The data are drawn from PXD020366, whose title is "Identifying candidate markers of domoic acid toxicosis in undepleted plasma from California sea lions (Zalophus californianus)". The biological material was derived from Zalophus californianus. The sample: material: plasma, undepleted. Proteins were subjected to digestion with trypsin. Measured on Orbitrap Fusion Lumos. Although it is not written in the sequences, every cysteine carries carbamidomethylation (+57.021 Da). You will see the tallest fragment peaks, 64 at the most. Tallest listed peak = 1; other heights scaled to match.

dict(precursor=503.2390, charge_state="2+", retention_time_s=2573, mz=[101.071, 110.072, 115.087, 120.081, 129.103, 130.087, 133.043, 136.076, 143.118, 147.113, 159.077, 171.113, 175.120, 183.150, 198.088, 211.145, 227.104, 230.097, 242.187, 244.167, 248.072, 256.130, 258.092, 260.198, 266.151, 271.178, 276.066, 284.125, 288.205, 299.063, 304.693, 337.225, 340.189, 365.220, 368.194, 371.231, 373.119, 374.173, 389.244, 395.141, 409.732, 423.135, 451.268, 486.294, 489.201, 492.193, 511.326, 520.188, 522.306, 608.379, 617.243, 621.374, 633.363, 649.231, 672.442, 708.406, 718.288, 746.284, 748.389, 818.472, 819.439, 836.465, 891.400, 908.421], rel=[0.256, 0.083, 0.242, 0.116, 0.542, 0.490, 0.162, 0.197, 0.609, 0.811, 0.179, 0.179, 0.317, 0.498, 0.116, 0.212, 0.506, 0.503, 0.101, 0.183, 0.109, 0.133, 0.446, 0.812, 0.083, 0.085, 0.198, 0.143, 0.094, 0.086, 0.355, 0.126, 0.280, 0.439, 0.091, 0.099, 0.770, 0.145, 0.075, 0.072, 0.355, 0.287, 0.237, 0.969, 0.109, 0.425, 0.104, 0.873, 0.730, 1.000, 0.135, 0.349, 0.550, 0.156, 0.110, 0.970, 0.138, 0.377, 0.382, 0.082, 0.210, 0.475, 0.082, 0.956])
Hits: {"PCDFPEIK": "99%"}
Elemental formula: C45H68N10O14S; Calculated mass: 1004.4637 Da; Mass error: -0.3 ppm; Explained intensity: 55%; Cleavages seen: 7 of 7; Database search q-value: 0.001; Source protein: Complement factor H isoform X1 (CFH, A0A6P9ETT6); Position in protein: 22-29; Neutral mass: 1004.463 Da
Matched peaks:
120.081  immonium F
129.103  y1-H2O
130.087  y1-NH3
133.043  immonium C(cam)
147.113  y1
227.104  internal-PE
230.097  a2
242.187  y2-H2O
248.072  internal-CD-CO
258.092  b2
260.198  y2
276.066  internal-CD
340.189  internal-PEI
371.231  y3-H2O
373.119  b3
374.173  internal-FPE
389.244  y3
423.135  internal-CDF
486.294  y4
489.201  internal-DFPE
492.193  a4
520.188  b4
617.243  b5
633.363  y5
718.288  a6
746.284  b6
748.389  y6
891.400  y7-NH3
908.421  y7